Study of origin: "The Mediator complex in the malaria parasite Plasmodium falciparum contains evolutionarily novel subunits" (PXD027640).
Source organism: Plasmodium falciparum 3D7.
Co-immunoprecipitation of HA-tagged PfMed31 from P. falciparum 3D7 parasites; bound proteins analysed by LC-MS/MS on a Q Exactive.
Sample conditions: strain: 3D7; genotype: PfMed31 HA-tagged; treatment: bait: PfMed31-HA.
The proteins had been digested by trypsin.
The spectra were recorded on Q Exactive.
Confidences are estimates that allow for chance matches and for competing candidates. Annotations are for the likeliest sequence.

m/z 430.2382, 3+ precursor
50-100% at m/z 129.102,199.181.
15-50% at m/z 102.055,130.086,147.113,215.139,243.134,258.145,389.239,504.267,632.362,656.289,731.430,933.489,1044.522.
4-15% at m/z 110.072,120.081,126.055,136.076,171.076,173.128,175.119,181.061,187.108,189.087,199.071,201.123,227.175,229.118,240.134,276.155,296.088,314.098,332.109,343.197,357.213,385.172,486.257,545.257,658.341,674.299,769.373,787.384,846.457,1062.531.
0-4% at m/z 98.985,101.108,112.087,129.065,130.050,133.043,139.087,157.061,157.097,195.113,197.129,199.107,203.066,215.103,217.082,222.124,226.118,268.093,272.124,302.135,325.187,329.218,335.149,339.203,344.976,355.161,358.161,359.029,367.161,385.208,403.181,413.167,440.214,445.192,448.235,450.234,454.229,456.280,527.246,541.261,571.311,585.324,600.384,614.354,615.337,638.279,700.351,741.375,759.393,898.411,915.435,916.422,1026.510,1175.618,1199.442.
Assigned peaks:
147.113	y1
276.155	y2
389.239	y3
504.267	y4
632.362	y5
731.430	y6
846.457	y7
933.489	y8
1062.531	y9
1175.618	y10
227.175	b2
129.102	y1-H2O
130.086	y1-NH3
258.145	y2-H2O
486.257	y4-H2O
614.354	y5-H2O
615.337	y5-NH3
357.213	y6-H2O++
1044.522	y9-H2O
199.181	a2
187.108	int DV-CO
189.087	int ES-CO
199.071	int ES-H2O
201.123	int DI-CO
203.066	int SD
215.103	int DV
215.139	int IE-CO
217.082	int ES
229.118	int DI
243.134	int IE
302.135	int SDV
314.098	int ESD-H2O
332.109	int ESD
343.197	int DVK
358.161	int DIE
445.192	int IESD
456.280	int VKDI
101.108	immonium K
102.055	immonium E
Likeliest peptide: LIESDVKDIEK (prob. 99%)
Error: +0.4 ppm; Taxon: Plasmodium falciparum; Observed mass: 1287.693 Da; Stretches of unproven order: none